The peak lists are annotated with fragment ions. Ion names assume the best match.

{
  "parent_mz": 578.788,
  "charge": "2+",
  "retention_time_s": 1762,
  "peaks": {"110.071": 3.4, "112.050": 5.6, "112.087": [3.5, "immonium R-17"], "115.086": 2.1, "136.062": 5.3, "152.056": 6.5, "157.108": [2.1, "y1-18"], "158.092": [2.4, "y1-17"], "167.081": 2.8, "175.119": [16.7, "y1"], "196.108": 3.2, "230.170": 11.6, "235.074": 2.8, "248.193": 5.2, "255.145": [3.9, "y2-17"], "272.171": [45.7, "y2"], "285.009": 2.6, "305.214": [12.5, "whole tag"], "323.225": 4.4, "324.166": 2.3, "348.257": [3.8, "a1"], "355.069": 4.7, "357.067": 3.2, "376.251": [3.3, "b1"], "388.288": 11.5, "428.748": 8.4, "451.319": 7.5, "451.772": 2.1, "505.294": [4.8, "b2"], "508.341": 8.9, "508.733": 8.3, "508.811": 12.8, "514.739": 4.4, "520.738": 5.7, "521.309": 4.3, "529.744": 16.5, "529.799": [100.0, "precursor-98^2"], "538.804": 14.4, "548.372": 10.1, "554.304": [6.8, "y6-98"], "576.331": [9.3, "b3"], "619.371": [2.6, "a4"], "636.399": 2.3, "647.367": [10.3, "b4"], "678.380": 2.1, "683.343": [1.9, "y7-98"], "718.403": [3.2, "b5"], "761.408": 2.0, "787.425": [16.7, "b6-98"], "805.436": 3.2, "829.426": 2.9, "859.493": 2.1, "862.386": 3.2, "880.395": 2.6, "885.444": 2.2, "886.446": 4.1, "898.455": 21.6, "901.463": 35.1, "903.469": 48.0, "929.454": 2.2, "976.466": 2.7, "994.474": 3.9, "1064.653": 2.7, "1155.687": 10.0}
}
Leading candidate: (tmtpro)-AEAAAS(ph)PR
Certainty: very strong, 99%
Elemental formula: C39[13C]7H79N12[15N]2O18P
Theoretical neutral mass: 1155.5610 Da
Matched intensity: 43%
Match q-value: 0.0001
Source protein: Coiled-coil domain-containing protein 8 homolog (Ccdc8, D3YZV8)
Taxon: Mus musculus
Neutral mass: 1155.561 Da
Residues the ladder does not order: none

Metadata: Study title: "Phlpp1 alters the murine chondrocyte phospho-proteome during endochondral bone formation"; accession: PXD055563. The sample is from Mus musculus. Experimental condition: material: chondrocytes; extract: phosphopeptide enriched (Fe-NTA); fraction: 05. Protein digestion was performed with trypsin. For these measurements the instrument was Orbitrap Fusion Lumos.